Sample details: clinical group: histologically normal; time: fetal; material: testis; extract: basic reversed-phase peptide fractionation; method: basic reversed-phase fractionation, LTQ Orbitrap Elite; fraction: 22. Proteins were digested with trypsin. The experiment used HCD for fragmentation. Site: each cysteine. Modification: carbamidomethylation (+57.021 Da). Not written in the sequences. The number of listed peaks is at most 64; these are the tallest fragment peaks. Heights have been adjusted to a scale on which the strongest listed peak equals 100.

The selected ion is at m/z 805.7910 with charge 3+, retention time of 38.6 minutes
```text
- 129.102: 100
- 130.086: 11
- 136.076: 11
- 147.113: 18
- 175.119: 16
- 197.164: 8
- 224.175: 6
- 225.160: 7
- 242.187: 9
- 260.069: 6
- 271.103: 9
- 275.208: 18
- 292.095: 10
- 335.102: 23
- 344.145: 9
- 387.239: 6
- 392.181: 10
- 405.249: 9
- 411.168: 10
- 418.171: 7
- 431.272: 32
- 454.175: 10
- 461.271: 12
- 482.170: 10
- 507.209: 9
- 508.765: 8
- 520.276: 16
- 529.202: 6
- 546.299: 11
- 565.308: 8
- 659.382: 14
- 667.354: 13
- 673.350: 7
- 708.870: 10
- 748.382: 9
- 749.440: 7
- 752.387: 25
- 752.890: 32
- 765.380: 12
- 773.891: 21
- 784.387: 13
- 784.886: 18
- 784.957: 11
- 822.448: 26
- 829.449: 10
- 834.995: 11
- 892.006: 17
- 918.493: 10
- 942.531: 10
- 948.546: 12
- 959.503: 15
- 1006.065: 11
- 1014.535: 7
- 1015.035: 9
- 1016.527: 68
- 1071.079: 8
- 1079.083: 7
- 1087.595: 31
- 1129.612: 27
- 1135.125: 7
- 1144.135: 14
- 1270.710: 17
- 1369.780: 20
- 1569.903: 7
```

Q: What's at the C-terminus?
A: Lysine, written K.

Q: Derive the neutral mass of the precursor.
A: The value is 2414.351 Da, the product of (m/z − 1.00728) and 3.

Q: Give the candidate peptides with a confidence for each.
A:
1. KLYDIDVAKVNTLIRPDGEKK (0.99)

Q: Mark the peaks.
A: 129.102 is y1-H2O; 130.086 is y1-NH3; 136.076 is immonium Y; 147.113 is y1; 224.175 is b2-H2O; 225.160 is b2-NH3; 242.187 is b2; 275.208 is y2; 344.145 is internal DID; 387.239 is b3-H2O; 392.181 is internal LYD; 405.249 is b3; 461.271 is y4; 507.209 is internal YDID; 520.276 is b4; 673.350 is y6; 748.382 is b6; 749.440 is y13^2+; 784.957 is y14^2+; 829.449 is y7; 892.006 is y16^2+; 918.493 is b8; 942.531 is y8; 948.546 is y17^2+; 1006.065 is y18^2+; 1071.079 is b19^2+; 1079.083 is y19-NH3^2+; 1087.595 is y19^2+; 1135.125 is b20^2+; 1144.135 is y20^2+; 1270.710 is y11; 1369.780 is y12